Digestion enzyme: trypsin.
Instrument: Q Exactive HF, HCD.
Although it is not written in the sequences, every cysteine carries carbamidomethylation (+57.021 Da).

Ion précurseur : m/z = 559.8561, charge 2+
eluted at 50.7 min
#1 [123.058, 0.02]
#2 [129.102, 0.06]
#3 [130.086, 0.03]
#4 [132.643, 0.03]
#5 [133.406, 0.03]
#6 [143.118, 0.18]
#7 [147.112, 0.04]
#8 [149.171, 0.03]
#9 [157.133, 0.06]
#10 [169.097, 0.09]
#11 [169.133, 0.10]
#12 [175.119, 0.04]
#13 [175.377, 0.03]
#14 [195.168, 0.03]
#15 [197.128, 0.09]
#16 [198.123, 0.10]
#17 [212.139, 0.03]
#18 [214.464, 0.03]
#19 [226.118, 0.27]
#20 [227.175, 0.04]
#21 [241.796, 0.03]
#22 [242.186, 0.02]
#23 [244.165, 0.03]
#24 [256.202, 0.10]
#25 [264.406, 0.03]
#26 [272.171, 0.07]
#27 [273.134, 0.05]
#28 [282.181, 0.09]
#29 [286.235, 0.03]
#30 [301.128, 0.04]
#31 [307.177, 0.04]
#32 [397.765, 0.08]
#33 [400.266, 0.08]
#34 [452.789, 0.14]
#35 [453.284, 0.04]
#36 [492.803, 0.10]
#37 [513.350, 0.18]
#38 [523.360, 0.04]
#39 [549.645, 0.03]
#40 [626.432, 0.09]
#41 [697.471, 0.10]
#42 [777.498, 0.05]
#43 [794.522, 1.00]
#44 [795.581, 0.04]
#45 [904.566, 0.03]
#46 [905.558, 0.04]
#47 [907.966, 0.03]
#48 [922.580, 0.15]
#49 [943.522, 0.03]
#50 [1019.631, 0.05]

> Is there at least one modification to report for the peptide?
No, none.

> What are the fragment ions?
y(1) +R (175.119), y(2) +P (272.171), y(3) +K (400.266), y(4) +L (513.350), y(5) +I (626.432), y(6) +A (697.471), y(7) +P (794.522), y(7)(2+) (397.765), y(8) +Q (922.580), y(9) +P (1019.631), b(2) +VP (197.128), y(7)-NH3 (777.498), y(8)-NH3 (905.558), y(8)-NH3(2+) (453.284), b(3)-H2O (307.177), a(2) (169.133), int PA (169.097), int PQ-CO (198.123), int PQ (226.118), int IL (227.175), int LK (242.186), int PAI (282.181), int PAILK (523.360)

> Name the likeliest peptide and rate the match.
* VPQPAILKPR - 99%

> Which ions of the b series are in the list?
b2.